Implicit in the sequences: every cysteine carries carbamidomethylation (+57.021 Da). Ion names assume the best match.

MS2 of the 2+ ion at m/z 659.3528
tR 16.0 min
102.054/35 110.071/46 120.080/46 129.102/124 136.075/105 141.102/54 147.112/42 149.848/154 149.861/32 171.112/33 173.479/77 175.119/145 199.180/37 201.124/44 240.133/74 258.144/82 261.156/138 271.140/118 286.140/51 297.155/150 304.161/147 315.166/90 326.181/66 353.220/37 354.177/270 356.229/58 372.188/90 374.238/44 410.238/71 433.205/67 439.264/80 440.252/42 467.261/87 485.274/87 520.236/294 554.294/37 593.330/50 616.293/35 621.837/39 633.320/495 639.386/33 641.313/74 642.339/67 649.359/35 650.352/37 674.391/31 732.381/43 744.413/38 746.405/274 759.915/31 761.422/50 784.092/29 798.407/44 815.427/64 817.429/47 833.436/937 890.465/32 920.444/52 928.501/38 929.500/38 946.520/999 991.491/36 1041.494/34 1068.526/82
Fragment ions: {"102.054": "a1", "175.119": "y1", "201.124": "internal-LS", "304.161": "y2", "354.177": "b2-H2O", "356.229": "internal-K[GG]L", "372.188": "b2", "433.205": "y3", "467.261": "b3-H2O", "485.274": "b3", "520.236": "y4", "554.294": "b4-H2O", "616.293": "y5-NH3", "633.320": "y5", "650.352": "prec-H2O^2", "746.405": "y6", "815.427": "y7-H2O", "833.436": "y7", "928.501": "y8-H2O", "929.500": "y8-NH3", "946.520": "y8"}
Rank 1: EK[GG]LSILSEER
Estimated probability: 0.99
Modified residues: a diglycine remnant of ubiquitin on K2
Molecular formula: C55H96N16O21
Theoretical neutral mass: 1316.6936 Da
Intensity explained: 62%
Bonds covered: 8 of 9
Precursor neutral mass: 1316.691 Da

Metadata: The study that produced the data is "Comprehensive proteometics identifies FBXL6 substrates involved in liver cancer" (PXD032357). The origin of the sample is Mus musculus. Sample details: material: liver tissue; health: tumour-adjacent tissue. Digestion of the proteins employed trypsin. The spectra come from Orbitrap Fusion, and fragmentation was by HCD.